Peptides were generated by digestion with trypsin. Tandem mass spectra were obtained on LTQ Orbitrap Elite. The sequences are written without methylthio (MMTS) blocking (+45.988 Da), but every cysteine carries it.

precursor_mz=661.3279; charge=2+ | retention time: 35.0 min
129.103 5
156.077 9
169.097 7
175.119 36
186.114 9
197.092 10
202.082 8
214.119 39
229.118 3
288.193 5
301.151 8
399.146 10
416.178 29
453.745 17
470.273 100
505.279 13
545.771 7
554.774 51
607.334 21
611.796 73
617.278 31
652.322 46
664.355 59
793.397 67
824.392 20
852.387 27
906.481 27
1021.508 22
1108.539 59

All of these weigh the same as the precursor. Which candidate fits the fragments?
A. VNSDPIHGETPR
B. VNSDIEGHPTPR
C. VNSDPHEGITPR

B, which is VNSDIEGHPTPR. Matched b and y ions per candidate: 10 for A, 15 for B and 10 for C.

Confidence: secure
Annotated peaks: {"y1": 175.119, "b2-NH3": 197.092, "int NS": 202.082, "b2": 214.119, "int DI": 229.118, "b3": 301.151, "b4": 416.178, "y8++": 453.745, "y4": 470.273, "y10-H2O++": 545.771, "y10++": 554.774, "y5": 607.334, "y11++": 611.796, "prec-H2O++": 652.322, "y6": 664.355, "y7": 793.397, "a8": 824.392, "b8": 852.387, "y8": 906.481, "y9": 1021.508, "y10": 1108.539}